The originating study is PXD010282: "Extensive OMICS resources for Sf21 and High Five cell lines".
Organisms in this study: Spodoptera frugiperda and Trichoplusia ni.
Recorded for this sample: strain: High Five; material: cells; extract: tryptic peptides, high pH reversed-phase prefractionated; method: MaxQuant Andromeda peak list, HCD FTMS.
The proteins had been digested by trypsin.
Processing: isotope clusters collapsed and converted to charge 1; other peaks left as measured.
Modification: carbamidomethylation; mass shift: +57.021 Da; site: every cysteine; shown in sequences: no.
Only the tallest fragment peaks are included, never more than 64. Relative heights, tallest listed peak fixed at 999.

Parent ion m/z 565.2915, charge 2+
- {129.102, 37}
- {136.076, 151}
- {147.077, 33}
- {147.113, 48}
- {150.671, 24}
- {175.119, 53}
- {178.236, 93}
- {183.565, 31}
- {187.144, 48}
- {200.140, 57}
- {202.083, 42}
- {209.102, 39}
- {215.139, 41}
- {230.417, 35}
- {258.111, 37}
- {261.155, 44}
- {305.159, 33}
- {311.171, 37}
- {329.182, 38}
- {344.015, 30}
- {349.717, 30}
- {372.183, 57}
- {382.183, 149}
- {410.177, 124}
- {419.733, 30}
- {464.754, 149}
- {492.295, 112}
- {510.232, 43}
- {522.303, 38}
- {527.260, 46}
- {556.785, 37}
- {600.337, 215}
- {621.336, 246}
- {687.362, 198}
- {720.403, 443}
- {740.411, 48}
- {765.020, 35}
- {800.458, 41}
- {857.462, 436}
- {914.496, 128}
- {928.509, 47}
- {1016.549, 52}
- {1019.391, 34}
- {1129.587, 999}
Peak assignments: 175.119 (y1 +R); 492.295 (y4 +GLF); 621.336 (y5 +E); 311.171 (y5++); 720.403 (y6 +V); 857.462 (y7 +H); 928.509 (y8 +A); 464.754 (y8++); 202.083 (b2 +SN); 410.177 (b4 +AH); 305.159 (y2-NH3); 382.183 (a4)
Proposed sequence: SNAHVEGLFR (99%)
Calculated mass: 1128.5676 Da | Precursor mass error: +0.7 ppm | Cleavages seen: 6 of 9 | Precursor neutral mass: 1128.568 Da | Stretches of unproven order: S1-N2, G7-F9